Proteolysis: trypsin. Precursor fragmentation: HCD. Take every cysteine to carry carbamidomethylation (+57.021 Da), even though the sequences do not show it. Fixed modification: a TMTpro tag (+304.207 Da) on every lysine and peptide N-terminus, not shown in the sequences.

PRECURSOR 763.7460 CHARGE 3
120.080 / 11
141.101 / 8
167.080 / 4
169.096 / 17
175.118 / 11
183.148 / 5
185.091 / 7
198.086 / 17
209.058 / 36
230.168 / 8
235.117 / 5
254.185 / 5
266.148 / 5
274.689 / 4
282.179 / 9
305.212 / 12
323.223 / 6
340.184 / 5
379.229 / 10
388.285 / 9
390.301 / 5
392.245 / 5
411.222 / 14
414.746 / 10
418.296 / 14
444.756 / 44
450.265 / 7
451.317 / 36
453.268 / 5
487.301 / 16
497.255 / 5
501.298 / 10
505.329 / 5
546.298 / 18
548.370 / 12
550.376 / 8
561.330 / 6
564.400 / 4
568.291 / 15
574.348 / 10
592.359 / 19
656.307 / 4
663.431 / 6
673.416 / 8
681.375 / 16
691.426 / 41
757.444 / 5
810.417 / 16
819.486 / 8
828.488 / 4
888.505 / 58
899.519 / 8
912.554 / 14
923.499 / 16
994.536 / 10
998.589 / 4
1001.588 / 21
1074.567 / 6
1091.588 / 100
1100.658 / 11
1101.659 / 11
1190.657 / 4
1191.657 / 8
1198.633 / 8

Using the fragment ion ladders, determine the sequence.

The neutral mass of the precursor (m/z 763.7460, 3+) is 2288.216 Da.

The y-ion series, read from the C-terminus, with a start of 19.018 (water plus a proton):
y1 175.118: +156.100 = R
y(n) 497.255: +322.137 = a stretch that the mass alone does not identify
y(n) 568.291: +71.036 = A
y(n) 681.375: +113.084 = L/I
y(n) 810.417: +129.042 = E
y(n) 923.499: +113.082 = L/I
y(n) 994.536: +71.037 = A
y(n) 1091.588: +97.052 = P
y(n) 1190.657: +99.069 = V
Spacing between the final y ion and MH+: 1098.57 = a stretch that the mass alone does not identify

With a proton (1.007) as the starting point, the b ladder from the N-terminus reads:
b1 418.296: +417.289 = L/I with the terminal +304.21
b2 505.329: +87.033 = S
b3 592.359: +87.030 = S
b4 691.426: +99.067 = V
b5 819.486: +128.060 = Q
b(n) 1198.633: +379.147 = a stretch that the mass alone does not identify

Given the precursor mass, the b ion at 819.486 and the y ion at 1190.657 break bonds that are 280.09 apart: a stretch that the mass alone does not identify

Combined: LSSVQ[280.09 Da]VPALELA[322.137 Da]R. These steps give only the mass of each gap. L stands for leucine or isoleucine, which have the same mass.

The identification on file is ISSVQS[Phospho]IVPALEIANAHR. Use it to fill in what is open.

- S[Phospho]I: calculated 280.082, observed 280.09
- NAH: calculated 322.139, observed 322.137
The peptide's calculated mass is 2288.221 Da.

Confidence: 0.99
Peak annotations:
- 141.10: internal PA-CO
- 169.10: internal PA
- 175.12: y1
- 282.18: internal PAL
- 305.21: cleaved tag
- 390.30: a1
- 411.22: internal PALE
- 418.30: b1
- 497.26: y4
- 505.33: b2
- 546.30: y10++
- 568.29: y5
- 574.35: b3-H2O
- 592.36: b3
- 663.43: a4
- 673.42: b4-H2O
- 681.38: y6
- 691.43: b4
- 810.42: y7
- 819.49: b5
- 888.51: b6-H3PO4
- 923.50: y8
- 994.54: y9
- 1001.59: b7-H3PO4
- 1074.57: y10-NH3
- 1091.59: y10
- 1100.66: b8-H3PO4
- 1101.66: b8-H3PO4 iso1
- 1190.66: y11
- 1198.63: b8